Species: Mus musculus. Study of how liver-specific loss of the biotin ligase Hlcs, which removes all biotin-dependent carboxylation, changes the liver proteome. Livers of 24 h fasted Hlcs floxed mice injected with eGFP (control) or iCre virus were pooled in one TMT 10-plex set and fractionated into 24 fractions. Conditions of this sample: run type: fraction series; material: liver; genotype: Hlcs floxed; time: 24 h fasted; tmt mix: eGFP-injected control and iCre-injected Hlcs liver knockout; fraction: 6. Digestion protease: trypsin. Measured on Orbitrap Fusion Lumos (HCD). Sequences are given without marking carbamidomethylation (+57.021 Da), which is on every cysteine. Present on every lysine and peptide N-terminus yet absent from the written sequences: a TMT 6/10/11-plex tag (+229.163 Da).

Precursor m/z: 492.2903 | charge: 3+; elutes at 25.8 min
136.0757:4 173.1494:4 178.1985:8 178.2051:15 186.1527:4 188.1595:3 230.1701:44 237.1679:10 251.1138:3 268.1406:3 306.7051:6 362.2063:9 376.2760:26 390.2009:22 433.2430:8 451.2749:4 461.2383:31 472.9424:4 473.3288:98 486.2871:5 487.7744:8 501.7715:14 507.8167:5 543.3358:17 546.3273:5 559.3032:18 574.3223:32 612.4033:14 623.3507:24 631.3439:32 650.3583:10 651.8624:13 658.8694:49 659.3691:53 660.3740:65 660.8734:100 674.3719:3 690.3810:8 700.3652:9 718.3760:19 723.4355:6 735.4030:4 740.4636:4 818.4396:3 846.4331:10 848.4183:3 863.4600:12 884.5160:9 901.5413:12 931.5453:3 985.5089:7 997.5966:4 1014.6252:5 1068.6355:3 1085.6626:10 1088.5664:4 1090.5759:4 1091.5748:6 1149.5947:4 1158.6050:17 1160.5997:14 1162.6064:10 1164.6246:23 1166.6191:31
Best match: CALGSQRPK - high
PTMs: only the fixed ones | Chemical formula: C57[13C]8H113N17[15N]2O17S | Monoisotopic mass: 1473.8492 Da | Mass error: -0.1 ppm | Taxon: Mus musculus | Residues the ladder does not order: none
Interpreted peaks:
230.1701 → intact tag
237.1679 → y2^2
306.7051 → y3-17^2
362.2063 → a1
376.2760 → y1
390.2009 → b1
433.2430 → a2
451.2749 → y6^2
461.2383 → b2
473.3288 → y2
486.2871 → parent-18^3
501.7715 → b7^2
507.8167 → y7^2
543.3358 → y8^2
546.3273 → a3
574.3223 → b3
612.4033 → y3-17
631.3439 → b4
690.3810 → a5
700.3652 → b5-18
718.3760 → b5
740.4636 → y4-17
818.4396 → a6
846.4331 → b6
884.5160 → y6-17
901.5413 → y6
985.5089 → b7-17
997.5966 → y7-17
1014.6252 → y7
1068.6355 → y8-17
1085.6626 → y8